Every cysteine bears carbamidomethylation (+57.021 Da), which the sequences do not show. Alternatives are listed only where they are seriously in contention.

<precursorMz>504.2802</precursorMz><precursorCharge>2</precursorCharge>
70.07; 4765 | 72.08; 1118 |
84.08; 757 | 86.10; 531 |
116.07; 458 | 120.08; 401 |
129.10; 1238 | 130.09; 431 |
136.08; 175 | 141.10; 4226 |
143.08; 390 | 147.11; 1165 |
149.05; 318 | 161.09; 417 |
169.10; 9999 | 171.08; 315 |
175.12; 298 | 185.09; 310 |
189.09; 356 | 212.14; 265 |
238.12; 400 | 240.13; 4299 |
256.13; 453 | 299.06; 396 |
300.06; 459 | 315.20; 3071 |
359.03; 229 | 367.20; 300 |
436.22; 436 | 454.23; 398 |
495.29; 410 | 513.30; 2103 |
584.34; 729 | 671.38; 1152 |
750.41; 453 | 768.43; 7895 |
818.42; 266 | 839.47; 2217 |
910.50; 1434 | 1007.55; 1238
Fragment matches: y1 +K at 147.11; y3 +PA at 315.20; y5 +PT at 513.30; y6 +A at 584.34; y7 +S at 671.38; y8 +P at 768.43; y9 +A at 839.47; y10 +A at 910.50; b2 +PA at 169.10; b3 +A at 240.13; y1-H2O at 129.10; y1-NH3 at 130.09; y5-H2O at 495.29; a2 at 141.10; a3 at 212.14; precursor at 1007.55; AA internal at 143.08; PS internal at 185.09; APS-H2O internal at 238.12; APS internal at 256.13; APTP internal at 367.20; PSAPT internal at 454.23; imm P at 70.07; imm K-NH3 at 84.08
Leading candidate: PAAPSAPTPAK
Estimated probability: 99%
Runners-up: none in contention
Monoisotopic mass: 1006.5447 Da
Precursor error: +1.1 ppm
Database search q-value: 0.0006
From protein: SGT1 protein (SMACR_03192, A0A8S9A196)
Location: 367-377
Order taken from the database: P7-T8, P9-A10

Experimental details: The sample was taken from Sordaria macrospora. Sample conditions: material: mycelium; medium: Sordaria Westergaard's medium with 50 nM biotin and 40 mg/L arginine; time: 4 days growth; treatment: biotin boost 10 µM, 30 min; extract: biotin affinity purification (Strep-Tactin). Peptides were produced with trypsin as the protease. Note that the instrument was Q Exactive HF. Fragments with a clear isotope pattern were recalculated as singly charged ions.